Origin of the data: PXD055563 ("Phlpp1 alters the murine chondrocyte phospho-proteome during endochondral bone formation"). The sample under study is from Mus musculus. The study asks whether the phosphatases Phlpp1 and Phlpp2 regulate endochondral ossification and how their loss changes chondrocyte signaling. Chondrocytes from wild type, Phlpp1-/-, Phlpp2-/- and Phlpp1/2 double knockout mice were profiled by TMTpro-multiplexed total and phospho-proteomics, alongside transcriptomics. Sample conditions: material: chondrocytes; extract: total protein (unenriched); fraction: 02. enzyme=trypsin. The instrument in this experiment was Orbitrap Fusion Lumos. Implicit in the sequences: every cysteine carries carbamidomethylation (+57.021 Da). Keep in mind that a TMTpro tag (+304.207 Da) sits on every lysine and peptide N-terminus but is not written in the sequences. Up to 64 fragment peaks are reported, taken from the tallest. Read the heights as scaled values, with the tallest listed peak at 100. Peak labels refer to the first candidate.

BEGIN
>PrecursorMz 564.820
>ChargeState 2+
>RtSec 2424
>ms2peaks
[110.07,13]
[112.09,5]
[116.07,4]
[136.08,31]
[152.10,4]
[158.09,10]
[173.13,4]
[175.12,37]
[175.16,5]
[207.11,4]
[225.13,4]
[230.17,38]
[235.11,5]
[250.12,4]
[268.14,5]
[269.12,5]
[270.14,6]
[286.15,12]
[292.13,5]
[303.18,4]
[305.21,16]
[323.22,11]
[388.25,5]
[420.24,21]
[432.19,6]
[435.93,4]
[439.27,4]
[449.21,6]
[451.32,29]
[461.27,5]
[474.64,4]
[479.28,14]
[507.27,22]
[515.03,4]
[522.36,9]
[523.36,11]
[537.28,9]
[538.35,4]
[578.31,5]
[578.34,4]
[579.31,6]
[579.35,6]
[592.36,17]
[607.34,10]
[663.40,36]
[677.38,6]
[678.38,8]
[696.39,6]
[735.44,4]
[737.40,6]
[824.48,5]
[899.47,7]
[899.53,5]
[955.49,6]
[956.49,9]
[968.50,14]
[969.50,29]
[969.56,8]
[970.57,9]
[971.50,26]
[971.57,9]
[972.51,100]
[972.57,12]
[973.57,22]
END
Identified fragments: {"175.12": "y1 +R", "303.18": "y2 +Q", "537.28": "y4 +AY", "737.40": "y6 +SL", "479.28": "b2 +SS", "592.36": "b3 +L", "663.40": "b4 +A", "158.09": "y1-NH3", "286.15": "y2-NH3", "449.21": "y3-NH3", "461.27": "b2-H2O", "112.09": "imm(R-NH3)", "136.08": "imm(Y)", "305.21": "intact tag"}
Best candidate: SSLAYQR, probability 0.98
Mods: only the fixed ones; Elemental formula: C43[13C]7H82N12[15N]2O15; Bond coverage: 6 of 6; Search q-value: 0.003; Precursor neutral mass: 1127.625 Da